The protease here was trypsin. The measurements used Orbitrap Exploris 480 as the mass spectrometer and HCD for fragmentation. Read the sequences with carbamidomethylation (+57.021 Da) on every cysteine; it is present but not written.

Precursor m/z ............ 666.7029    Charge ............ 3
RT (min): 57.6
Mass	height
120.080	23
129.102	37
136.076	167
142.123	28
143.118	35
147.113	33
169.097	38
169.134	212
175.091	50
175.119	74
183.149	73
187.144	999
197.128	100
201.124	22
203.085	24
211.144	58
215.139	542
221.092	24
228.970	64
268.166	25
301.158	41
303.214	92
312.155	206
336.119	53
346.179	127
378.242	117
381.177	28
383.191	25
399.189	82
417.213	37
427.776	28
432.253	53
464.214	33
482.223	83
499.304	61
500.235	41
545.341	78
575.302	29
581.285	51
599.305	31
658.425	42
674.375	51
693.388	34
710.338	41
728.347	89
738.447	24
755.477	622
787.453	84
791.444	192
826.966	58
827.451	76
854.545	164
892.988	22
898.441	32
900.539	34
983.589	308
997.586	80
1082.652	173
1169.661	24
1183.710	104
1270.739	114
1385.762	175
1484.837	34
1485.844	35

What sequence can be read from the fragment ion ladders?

The precursor ion (m/z 666.7029, charge 3+) has a neutral mass of 1997.087 Da.

y series from the C-terminal end, starting value H2O + H+ (19.018):
y1 175.119: +156.101 = R
y2 303.214: +128.095 = K
y3 432.253: +129.039 = E
y4 545.341: +113.088 = L/I
y5 658.425: +113.084 = L/I
y6 755.477: +97.052 = P
y7 854.545: +99.068 = V
y8 983.589: +129.044 = E
y9 1082.652: +99.063 = V
y10 1183.710: +101.058 = T
y11 1270.739: +87.029 = S
y12 1385.762: +115.023 = D
y13 1484.837: +99.075 = V
The gap from the last y ion to the whole peptide (MH+) is 513.26, which corresponds to a gap, not read here

Starting from a proton (1.007), the b series reads from the N-terminus:
b2 215.139: +214.132 = a gap, perhaps L/I + T
b3 346.179: +131.040 = M
b4 417.213: +71.034 = A

b 417.213 plus y 1484.837 differs from the neutral mass plus two protons by 97.05 = P

So far the sequence reads <gap 214.132>MAPVDSTVEVPLLEKR, with masses in place of the unread parts. L = Leu or Ile.

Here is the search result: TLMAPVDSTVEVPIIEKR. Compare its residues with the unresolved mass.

214.132 = TL (calculated 214.132)
The peptide's calculated mass is 1997.087 Da.

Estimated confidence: 0.99
Fragment annotation:
175.119: y1
303.214: y2
432.253: y3
545.341: y4
658.425: y5
755.477: y6
378.242: y6^2
854.545: y7
427.776: y7^2
983.589: y8
1082.652: y9
1183.710: y10
1270.739: y11
1385.762: y12
693.388: y12^2
1484.837: y13
791.444: y14^2
826.966: y15^2
215.139: b2
346.179: b3
417.213: b4
738.447: y6-NH3
197.128: b2-H2O
898.441: b9-H2O
187.144: a2
169.097: internal AP
175.091: internal MA-CO
183.149: internal PI-CO
201.124: internal TV
203.085: internal MA
211.144: internal PI
268.166: internal APV
312.155: internal PVD
383.191: internal APVD
399.189: internal PVDS
500.235: internal PVDST
599.305: internal PVDSTV
1485.844: y13+i
Another precursor seems to contribute: YGDPILVDDVVK [z=2] - y1 147.113, b2 221.092, b3 336.119, y5 575.302, y6 674.375, y7 787.453, y8 900.539